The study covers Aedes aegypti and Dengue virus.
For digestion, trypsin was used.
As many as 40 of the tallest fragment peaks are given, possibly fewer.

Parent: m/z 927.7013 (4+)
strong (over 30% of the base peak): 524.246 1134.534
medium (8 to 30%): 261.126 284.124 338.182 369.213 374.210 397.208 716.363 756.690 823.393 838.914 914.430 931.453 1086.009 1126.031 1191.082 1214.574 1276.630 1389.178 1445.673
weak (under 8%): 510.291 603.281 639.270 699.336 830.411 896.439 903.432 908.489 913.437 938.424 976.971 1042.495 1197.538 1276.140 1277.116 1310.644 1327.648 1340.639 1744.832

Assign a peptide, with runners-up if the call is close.
M(ox)LLDNINTPEGIIPSMFEPEREKVDAIDGEYR - almost certain

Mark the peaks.
261.126 [b2] | 284.124 [PEG internal] | 338.182 [y2] | 374.210 [b3] | 397.208 [PEGI internal] | 510.291 [PEGII internal] | 524.246 [y4] | 603.281 [b5] | 639.270 [y5] | 699.336 [b6-NH3] | 716.363 [b6] | 756.690 [y19³⁺] | 823.393 [y7] | 830.411 [b7] | 838.914 [y14²⁺] | 903.432 [y15²⁺] | 913.437 [b8-H2O] | 914.430 [b8-NH3] | 931.453 [b8] | 938.424 [y8] | 976.971 [y16²⁺] | 1042.495 [y17²⁺] | 1086.009 [y18²⁺] | 1126.031 [y19-NH3²⁺] | 1134.534 [y19²⁺] | 1191.082 [y20²⁺] | 1197.538 [b11-NH3] | 1214.574 [b11] | 1276.140 [y22²⁺] | 1276.630 [y11-H2O] | 1310.644 [b12-NH3] | 1327.648 [b12] | 1340.639 [y23²⁺] | 1389.178 [y24²⁺]

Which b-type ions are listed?
b2, b3, b5, b6, b7, b8, b11 and b12.

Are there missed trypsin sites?
missed=2; after R21 and K23.

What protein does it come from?
Genome polyprotein (A0A1S6Q9R3, Dengue virus), residues 1968 to 1999 (other genes whose proteins hold it: 174).